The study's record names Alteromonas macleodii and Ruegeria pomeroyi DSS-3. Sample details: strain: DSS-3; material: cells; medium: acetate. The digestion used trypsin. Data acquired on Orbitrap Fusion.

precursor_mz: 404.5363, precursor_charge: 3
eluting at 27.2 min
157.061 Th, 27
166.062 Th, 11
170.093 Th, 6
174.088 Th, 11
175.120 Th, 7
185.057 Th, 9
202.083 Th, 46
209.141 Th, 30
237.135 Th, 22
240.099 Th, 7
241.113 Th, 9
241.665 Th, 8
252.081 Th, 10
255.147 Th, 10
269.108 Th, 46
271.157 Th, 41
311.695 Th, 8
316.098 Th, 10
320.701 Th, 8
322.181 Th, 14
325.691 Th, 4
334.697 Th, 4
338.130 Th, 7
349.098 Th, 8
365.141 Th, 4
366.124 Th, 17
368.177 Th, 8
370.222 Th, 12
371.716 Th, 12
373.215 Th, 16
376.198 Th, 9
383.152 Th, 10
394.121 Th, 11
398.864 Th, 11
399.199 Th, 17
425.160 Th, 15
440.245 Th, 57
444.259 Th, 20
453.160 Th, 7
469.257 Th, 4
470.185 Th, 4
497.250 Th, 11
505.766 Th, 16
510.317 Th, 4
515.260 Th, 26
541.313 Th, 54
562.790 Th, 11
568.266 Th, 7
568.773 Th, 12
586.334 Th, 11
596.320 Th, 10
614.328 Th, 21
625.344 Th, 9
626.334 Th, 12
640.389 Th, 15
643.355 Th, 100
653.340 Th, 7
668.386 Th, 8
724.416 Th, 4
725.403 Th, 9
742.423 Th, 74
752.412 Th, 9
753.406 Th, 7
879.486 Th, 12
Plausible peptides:
#1 SNMHVGGRPEK 0.99
Modified residues: none
Theoretical neutral mass: 1210.5877 Da
Error: -0.5 ppm
Explained intensity: 56%
Bond coverage: 6 of 10
Protein match: Glutathione synthetase (gshB, Q5LWE1)
Location: 231-241
Taxon: Ruegeria pomeroyi
Order not shown by the fragments: G7-K11
Fragment matches:
174.088  a2
185.057  b2-NH3
202.083  b2
209.141  int HV-CO
237.135  int HV
241.113  int MH-CO
269.108  int MH
316.098  b3-NH3
322.181  y6^2
368.177  int MHV
370.222  int VGGR
371.716  y7^2
383.152  int NMH
398.864  p-NH3^3
440.245  y8^2
453.160  b4-NH3
470.185  b4
497.250  y9-NH3^2
505.766  y9^2
562.790  y10^2
586.334  y5
625.344  y6-H2O
626.334  y6-NH3
643.355  y6
724.416  y7-H2O
725.403  y7-NH3
742.423  y7
879.486  y8
Probably co-isolated: RKPGASAPATPR/3 at m/z 403.57, with y1 175.120, y4 444.259, b5 510.317, y5 541.313, b7 668.386